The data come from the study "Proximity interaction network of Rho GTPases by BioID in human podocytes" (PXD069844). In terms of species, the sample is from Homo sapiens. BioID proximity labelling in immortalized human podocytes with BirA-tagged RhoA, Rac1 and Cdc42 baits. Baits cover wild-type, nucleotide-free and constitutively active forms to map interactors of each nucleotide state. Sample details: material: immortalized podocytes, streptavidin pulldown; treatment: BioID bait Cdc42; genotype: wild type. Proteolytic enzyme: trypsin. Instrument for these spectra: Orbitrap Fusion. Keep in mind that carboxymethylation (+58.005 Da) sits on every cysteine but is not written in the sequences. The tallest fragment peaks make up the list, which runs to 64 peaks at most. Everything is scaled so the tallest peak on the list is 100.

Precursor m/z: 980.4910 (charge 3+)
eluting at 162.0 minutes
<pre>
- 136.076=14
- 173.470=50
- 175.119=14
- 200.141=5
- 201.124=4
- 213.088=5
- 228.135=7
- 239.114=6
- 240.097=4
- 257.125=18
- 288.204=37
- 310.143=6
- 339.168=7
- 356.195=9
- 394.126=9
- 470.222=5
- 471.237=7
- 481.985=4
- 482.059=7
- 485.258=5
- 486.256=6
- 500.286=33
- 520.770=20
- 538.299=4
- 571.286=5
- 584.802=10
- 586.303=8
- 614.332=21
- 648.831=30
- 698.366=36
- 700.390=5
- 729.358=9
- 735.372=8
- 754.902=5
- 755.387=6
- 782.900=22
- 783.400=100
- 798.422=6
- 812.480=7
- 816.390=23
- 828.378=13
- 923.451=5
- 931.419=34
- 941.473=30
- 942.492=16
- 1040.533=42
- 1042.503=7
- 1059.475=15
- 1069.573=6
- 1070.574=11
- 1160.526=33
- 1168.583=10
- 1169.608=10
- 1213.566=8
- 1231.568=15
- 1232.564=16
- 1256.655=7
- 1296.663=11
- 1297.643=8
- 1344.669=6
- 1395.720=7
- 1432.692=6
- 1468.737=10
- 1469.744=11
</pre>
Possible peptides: {"(+27.99)-KPSETQELVQQVLSLATQDSDNPDLR": "medium", "KPS(+27.99)ETQELVQQVLSLATQDSDNPDLR": "very low"}
These differ only in where the modification sits.
Species: Homo sapiens | Neutral mass: 2938.451 Da
Interpreted peaks, assuming the first:
y1	175.119
y2	288.204
y4	500.286
y5	614.332
y6	729.358
y7	816.390
y8	931.419
y9	1059.475
y10	1160.526
y11	1231.568
b4	470.222
b7	828.378
b8	941.473
b8++	471.237
b9	1040.533
b9++	520.770
b10	1168.583
b10++	584.802
b11	1296.663
b11++	648.831
b12	1395.720
b12++	698.366
b13++	754.902
b14++	798.422
y11-H2O	1213.566
b8-H2O	923.451
int(VQ-CO)	200.141
int(LS)	201.124
int(PD)	213.088
int(VQ)	228.135
int(QQ)	257.125
int(VQQ)	356.195
y11 iso1	1232.564